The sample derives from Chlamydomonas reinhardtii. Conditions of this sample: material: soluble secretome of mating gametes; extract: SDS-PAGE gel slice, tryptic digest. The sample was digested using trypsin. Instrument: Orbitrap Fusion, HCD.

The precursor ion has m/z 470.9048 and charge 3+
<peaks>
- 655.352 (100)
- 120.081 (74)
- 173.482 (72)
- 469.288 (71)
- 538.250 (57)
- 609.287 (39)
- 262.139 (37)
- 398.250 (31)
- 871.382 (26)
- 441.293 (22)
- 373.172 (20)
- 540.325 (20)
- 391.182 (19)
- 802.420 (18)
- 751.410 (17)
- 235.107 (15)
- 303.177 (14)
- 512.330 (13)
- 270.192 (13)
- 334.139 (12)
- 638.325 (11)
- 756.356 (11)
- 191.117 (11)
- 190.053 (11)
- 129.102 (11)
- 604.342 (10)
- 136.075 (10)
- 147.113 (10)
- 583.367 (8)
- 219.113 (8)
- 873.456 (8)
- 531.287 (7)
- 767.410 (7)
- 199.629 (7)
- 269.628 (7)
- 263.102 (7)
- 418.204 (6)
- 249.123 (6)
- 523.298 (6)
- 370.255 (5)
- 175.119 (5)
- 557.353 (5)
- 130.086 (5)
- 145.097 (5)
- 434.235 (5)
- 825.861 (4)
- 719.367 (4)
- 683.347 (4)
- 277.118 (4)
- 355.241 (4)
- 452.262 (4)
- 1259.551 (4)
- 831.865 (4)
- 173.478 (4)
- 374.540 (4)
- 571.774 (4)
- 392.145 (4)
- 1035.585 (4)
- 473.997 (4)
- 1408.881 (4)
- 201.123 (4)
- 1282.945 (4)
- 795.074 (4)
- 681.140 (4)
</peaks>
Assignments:
- y(1), 147.113
- y(2), 262.139
- y(3), 391.182
- y(4), 538.250
- y(4)²⁺, 269.628
- y(5), 609.287
- y(6), 756.356
- y(7), 871.382
- b(2), 270.192
- b(3), 398.250
- b(3)²⁺, 199.629
- b(4), 469.288
- b(5), 540.325
- b(6), 655.352
- b(7), 802.420
- b(8), 873.456
- y(1)-H2O, 129.102
- y(1)-NH3, 130.086
- y(3)-H2O, 373.172
- b(3)-NH3²⁺, 191.117
- b(4)-NH3, 452.262
- b(5)-NH3, 523.298
- b(6)-NH3, 638.325
- a(3), 370.255
- a(4), 441.293
- a(5), 512.330
- int(FA), 219.113
- int(DF-CO), 235.107
- int(FE-CO), 249.123
- int(DF), 263.102
- int(FE), 277.118
- int(ADF), 334.139
- int(FED), 392.145
- imm(F), 120.081
Leading candidate: RIQAADFAFEDK
Posterior probability: 99%
Modified residues: none; Mass error: -1.0 ppm; Matched intensity: 74%; Backbone bonds with an ion: 10 of 11; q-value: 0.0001; Species: Chlamydomonas reinhardtii; Order not fixed by the main ion series: R1-I2